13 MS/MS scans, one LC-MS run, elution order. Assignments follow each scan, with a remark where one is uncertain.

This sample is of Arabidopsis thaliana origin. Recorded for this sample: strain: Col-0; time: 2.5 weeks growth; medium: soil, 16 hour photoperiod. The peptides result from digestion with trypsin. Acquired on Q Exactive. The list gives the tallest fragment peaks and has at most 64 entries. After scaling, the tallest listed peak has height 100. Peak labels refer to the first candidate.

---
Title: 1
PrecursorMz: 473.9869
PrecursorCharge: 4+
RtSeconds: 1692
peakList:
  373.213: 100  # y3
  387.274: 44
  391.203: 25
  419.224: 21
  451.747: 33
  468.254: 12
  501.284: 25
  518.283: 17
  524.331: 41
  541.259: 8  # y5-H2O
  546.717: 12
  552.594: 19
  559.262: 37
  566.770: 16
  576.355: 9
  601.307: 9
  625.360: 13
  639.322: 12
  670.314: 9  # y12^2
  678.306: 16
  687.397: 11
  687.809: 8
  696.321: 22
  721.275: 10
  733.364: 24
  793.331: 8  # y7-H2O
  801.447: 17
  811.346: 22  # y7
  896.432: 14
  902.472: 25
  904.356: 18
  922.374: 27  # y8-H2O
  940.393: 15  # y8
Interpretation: LTNKPNATIEDLGEPEK + an aluminium ion in place of three protons (+23.958 Da) (site open), probability 40%

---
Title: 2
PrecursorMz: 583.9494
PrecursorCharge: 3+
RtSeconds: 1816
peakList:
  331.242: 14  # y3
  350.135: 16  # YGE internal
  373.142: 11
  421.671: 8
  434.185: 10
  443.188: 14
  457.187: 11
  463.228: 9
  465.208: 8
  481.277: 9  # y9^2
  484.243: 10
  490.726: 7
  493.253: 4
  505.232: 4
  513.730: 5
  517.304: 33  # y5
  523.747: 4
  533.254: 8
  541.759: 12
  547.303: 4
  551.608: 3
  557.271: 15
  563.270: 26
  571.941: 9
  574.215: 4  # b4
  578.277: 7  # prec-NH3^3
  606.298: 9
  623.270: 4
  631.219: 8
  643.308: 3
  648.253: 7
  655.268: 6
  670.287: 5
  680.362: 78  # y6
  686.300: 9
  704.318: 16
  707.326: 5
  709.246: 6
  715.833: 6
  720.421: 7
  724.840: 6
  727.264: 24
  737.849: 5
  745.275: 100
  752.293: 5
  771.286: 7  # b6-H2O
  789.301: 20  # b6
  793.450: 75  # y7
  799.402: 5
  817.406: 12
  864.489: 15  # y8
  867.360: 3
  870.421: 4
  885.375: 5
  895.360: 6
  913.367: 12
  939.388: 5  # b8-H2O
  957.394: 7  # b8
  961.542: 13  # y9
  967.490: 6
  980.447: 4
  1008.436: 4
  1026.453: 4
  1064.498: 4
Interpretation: EKYETNPALYGELAK and an aluminium ion in place of three protons (+23.958 Da), position not fixed by the fragments, probability 40%

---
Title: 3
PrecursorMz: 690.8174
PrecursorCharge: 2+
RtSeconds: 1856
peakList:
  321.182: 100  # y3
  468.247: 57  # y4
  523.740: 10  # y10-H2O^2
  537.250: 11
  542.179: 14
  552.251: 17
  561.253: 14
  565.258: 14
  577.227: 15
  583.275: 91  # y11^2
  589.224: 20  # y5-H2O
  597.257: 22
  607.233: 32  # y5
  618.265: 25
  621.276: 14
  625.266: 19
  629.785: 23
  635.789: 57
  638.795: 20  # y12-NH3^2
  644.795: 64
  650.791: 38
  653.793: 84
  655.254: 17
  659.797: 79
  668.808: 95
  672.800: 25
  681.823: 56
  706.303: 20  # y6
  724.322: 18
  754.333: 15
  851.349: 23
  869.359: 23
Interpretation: SQTSASLVDFSSK + an aluminium ion in place of three protons (+23.958 Da) (site open), probability 40%

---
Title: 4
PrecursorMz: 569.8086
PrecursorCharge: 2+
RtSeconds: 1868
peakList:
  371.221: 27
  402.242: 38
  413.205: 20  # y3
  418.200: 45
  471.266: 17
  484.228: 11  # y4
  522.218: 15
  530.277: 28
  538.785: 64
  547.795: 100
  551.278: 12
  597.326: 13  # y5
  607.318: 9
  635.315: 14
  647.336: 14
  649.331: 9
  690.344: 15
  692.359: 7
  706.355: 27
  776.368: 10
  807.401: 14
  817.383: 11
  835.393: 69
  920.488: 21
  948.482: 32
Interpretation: TAQLQLAEIK and an aluminium ion in place of three protons (+23.958 Da), position not fixed by the fragments, probability 40%

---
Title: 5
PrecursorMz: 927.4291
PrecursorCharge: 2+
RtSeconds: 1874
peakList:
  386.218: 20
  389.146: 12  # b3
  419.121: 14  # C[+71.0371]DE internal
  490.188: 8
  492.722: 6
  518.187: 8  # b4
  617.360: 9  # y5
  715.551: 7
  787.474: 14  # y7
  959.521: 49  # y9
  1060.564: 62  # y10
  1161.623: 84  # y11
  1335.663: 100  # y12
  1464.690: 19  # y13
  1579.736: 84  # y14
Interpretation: VC[+71.0371]DEC[+71.0371]TTGDVATVELR isolated at M+1, probability 90%

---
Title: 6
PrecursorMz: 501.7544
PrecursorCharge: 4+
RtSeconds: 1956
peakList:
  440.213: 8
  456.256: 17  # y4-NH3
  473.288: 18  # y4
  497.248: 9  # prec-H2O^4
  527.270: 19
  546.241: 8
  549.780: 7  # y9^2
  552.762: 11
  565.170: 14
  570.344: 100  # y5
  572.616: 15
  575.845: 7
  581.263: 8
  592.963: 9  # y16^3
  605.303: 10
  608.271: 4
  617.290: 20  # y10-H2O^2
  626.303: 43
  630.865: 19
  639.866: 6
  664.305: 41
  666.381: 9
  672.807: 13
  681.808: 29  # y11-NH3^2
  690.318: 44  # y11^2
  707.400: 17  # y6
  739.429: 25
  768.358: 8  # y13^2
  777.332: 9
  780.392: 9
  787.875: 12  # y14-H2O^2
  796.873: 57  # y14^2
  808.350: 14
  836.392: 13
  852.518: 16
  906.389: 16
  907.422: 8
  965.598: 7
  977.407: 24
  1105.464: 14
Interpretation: NIAIGGVQEEVYHPNALR and an aluminium ion in place of three protons (+23.958 Da), position not fixed by the fragments, probability 40%

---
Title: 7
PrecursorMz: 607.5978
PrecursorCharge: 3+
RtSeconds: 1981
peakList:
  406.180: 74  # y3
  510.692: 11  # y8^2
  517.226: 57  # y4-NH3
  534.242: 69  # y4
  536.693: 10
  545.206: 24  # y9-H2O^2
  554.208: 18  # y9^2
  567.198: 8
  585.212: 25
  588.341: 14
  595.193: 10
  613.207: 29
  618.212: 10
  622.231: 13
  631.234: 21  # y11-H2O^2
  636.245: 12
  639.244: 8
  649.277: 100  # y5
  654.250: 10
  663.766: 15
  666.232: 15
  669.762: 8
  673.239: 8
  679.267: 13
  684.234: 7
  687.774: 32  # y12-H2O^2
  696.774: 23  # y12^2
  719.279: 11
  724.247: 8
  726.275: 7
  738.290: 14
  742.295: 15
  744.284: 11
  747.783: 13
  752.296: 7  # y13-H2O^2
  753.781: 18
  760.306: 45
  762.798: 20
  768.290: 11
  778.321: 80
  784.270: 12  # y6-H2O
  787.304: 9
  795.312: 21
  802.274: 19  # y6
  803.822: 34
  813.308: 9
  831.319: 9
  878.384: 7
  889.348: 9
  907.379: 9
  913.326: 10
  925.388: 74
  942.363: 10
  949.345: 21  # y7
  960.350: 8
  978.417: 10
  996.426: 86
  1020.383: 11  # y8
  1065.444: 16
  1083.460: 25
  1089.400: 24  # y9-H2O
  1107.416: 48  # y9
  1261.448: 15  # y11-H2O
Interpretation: VISELGDSAFEDQC(pam)GR with an aluminium ion in place of three protons (+23.958 Da) (unlocalised), probability 40%

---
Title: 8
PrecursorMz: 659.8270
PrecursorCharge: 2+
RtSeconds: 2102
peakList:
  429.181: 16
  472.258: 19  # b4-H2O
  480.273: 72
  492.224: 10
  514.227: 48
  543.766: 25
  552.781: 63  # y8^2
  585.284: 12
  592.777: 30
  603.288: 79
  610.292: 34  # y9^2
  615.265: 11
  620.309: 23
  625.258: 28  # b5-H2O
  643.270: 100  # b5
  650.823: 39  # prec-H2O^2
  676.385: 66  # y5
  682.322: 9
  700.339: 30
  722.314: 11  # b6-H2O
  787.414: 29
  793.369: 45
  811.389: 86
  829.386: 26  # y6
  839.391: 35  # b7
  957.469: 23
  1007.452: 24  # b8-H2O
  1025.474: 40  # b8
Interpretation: VDFKEPVWFK + an aluminium ion in place of three protons (+23.958 Da) (site open), probability 90%
Protein match: Chlorophyll a-b binding protein 3, chloroplastic (LHCB3, Q9S7M0)

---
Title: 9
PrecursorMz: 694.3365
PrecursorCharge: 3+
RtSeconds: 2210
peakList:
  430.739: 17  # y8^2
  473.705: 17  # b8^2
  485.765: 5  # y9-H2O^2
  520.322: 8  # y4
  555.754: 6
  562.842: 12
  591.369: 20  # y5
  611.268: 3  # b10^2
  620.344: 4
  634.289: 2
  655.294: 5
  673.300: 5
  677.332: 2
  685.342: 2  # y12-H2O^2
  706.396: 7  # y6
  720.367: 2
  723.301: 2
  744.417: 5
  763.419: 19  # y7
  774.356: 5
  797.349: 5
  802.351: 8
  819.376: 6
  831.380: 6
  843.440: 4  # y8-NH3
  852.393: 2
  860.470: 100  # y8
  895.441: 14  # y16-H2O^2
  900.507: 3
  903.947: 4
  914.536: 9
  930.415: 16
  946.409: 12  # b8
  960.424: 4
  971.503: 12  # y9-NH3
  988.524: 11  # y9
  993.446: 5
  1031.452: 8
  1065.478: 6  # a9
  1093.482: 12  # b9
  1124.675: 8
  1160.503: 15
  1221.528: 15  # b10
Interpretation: VC(pam)PSHVLDFQPGDAFVVR plus an aluminium ion in place of three protons (+23.958 Da), site not determined, probability 40%

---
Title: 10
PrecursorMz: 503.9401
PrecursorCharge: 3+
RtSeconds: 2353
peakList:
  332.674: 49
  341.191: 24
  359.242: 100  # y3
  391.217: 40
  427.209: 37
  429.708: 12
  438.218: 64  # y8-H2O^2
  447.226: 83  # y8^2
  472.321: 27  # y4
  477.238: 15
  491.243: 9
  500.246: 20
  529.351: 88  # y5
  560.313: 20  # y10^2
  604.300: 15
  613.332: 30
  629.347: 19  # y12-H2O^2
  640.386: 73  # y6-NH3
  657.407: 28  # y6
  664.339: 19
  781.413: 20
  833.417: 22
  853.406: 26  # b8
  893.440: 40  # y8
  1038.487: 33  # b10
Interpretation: SFGVLIPDQGIALR + an aluminium ion in place of three protons (+23.958 Da) (site open), probability 40%

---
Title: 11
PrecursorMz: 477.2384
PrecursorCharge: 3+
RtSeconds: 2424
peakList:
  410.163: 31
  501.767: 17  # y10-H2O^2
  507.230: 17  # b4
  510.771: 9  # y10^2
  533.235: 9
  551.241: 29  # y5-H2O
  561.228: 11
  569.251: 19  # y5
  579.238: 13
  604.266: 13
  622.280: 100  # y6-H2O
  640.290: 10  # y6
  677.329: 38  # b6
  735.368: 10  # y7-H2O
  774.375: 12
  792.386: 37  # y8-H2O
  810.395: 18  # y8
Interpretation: FFDPLGLASDPVK with an aluminium ion in place of three protons (+23.958 Da) (unlocalised), probability 90%
Protein match: Chlorophyll a-b binding protein CP29.2, chloroplastic (LHCB4.2, Q9XF88)

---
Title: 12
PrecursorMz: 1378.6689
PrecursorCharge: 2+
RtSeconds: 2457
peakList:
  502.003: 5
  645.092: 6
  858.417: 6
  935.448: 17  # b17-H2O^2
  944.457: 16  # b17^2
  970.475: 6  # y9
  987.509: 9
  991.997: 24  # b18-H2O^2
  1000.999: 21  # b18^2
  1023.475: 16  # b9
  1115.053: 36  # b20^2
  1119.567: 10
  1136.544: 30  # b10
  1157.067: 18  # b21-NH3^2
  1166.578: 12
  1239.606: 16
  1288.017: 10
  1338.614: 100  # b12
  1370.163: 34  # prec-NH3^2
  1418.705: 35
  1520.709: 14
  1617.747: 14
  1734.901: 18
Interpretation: GPLNNW(diox)ATHLSDPLHTTIIDTFSSS, probability 35%

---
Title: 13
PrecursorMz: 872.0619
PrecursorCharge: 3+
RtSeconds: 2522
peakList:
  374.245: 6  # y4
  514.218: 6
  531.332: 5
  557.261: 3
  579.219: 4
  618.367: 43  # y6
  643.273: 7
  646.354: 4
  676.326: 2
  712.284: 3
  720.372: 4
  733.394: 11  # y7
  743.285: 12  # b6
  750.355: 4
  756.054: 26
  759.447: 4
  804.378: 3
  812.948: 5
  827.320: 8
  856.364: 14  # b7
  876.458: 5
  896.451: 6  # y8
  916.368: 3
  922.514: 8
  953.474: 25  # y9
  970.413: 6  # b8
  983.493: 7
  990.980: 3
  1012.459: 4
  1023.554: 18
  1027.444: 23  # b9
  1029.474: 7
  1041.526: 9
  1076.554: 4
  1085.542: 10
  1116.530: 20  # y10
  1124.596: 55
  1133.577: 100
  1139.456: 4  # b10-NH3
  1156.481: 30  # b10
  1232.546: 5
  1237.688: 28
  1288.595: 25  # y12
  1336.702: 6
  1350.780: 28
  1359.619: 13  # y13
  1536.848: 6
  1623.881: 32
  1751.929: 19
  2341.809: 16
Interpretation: SEIPEYLNGEVAGDYGYDPFGLGK, carrying an aluminium ion in place of three protons (+23.958 Da) at an undetermined site, probability 90%